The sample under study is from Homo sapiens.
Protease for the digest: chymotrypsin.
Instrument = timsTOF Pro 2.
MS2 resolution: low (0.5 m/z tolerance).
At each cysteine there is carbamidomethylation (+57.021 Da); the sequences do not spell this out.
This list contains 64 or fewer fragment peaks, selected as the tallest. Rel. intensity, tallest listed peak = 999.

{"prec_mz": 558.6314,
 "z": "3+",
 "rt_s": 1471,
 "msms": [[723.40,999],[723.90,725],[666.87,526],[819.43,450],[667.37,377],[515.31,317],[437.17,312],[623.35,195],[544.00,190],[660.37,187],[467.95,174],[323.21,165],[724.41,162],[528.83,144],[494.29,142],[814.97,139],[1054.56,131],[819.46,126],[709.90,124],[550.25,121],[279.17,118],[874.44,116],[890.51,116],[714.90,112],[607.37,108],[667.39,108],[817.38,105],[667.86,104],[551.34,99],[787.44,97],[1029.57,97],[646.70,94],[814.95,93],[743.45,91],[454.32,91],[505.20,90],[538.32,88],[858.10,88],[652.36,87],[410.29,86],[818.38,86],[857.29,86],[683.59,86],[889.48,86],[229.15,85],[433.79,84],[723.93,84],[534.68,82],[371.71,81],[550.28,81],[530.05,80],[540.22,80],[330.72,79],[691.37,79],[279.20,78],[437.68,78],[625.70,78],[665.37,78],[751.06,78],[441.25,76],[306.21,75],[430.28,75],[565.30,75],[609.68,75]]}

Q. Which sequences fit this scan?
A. DLISESPIKGRAQPY (confident, 99%)

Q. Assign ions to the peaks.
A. [(229.15, "b2"), (279.17, "y2"), (371.71, "b7²⁺"), (410.29, "y7²⁺"), (515.31, "y9²⁺"), (540.22, "b5-H2O"), (623.35, "y11²⁺"), (666.87, "y12²⁺"), (691.37, "y6"), (723.40, "y13²⁺"), (819.43, "y7"), (1029.57, "y9")]

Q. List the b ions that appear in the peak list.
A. b2 and b7.

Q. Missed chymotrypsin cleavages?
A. The count is 1, after L2.

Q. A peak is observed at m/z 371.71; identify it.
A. m/z: 371.71 | Ion: b7²⁺ | Description: the first 7 residues (DLISESP), charge 2+

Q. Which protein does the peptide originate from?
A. Heterogeneous nuclear ribonucleoprotein K (HNRNPK, P61978), residues 211 to 225.